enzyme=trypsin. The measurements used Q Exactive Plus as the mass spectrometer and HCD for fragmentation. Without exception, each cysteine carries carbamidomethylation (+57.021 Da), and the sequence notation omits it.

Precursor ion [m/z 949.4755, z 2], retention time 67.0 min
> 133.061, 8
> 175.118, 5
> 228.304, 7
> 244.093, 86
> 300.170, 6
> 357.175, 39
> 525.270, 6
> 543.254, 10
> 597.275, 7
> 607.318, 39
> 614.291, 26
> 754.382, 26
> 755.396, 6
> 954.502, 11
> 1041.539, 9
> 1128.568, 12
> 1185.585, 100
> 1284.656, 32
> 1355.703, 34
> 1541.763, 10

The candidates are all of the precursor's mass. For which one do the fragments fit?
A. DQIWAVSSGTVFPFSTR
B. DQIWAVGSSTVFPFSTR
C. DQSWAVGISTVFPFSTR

DQIWAVGSSTVFPFSTR (B).

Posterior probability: 99%
Labelled peaks: 175.118 is y1 | 244.093 is b2 | 300.170 is int(IW) | 357.175 is b3 | 543.254 is b4 | 607.318 is y5 | 614.291 is b5 | 754.382 is y6 | 954.502 is y8 | 1041.539 is y9 | 1128.568 is y10 | 1185.585 is y11 | 1284.656 is y12 | 1355.703 is y13 | 1541.763 is y14